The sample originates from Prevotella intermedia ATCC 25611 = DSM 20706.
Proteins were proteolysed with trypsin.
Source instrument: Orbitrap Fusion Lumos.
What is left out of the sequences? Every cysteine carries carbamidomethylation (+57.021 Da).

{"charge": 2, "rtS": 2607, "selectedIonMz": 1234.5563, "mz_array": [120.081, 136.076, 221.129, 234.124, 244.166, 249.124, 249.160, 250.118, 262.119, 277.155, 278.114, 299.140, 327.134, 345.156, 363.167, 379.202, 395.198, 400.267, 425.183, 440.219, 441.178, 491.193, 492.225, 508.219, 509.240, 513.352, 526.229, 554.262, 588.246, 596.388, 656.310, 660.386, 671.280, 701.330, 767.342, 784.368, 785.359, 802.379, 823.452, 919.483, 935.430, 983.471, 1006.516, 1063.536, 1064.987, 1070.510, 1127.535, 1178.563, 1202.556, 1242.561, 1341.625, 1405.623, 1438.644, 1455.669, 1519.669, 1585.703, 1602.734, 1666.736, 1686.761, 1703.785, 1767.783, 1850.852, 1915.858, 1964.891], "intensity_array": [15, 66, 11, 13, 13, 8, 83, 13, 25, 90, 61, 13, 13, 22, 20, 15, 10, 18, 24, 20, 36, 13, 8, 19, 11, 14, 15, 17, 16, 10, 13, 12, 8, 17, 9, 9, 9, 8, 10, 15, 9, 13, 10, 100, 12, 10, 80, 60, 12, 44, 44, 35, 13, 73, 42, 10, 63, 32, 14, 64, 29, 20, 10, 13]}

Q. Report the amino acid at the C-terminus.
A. Lysine (K)

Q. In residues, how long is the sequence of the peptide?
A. Residues: 19.

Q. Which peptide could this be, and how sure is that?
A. IYYNFTFNYDGSCYM(+15.99)LRPK (confident, 99%)

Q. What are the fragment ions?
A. y9-CH4SO = 1063.536, b2 = 277.155, a2 = 249.160, y9 = 1127.535, y12-CH4SO = 1455.669, immonium Y = 136.076, y14-CH4SO = 1703.785, y13-CH4SO = 1602.734, int(YN) = 278.114, y10-CH4SO = 1178.563, y10 = 1242.561, y11-CH4SO = 1341.625, y12 = 1519.669, int(YYN) = 441.178, y11 = 1405.623, y13 = 1666.736, y14 = 1767.783, int(NF) = 262.119, int(YNF) = 425.183, int(NFT-H2O) = 345.156, int(NFT) = 363.167, y15-CH4SO = 1850.852, b3 = 440.219, y3 = 400.267, b5 = 701.330, b4 = 554.262, int(YYNF) = 588.246, immonium F = 120.081, int(YNFT) = 526.229, y7-CH4SO = 919.483, y4 = 513.352, int(NF-CO) = 234.124, y2 = 244.166, y16-CH4SO = 1964.891, int(YN-CO) = 250.118, int(YY) = 327.134, int(YY-CO) = 299.140, precursor-CH4SO++ = 1202.556, y5 = 660.386, int(FT-CO) = 221.129, y6 = 823.452, y5-CH4SO = 596.388, y8-CH4SO = 1006.516, y8 = 1070.510, b6-H2O = 784.368, b6 = 802.379, int(FT) = 249.124

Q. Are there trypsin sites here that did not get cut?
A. Zero.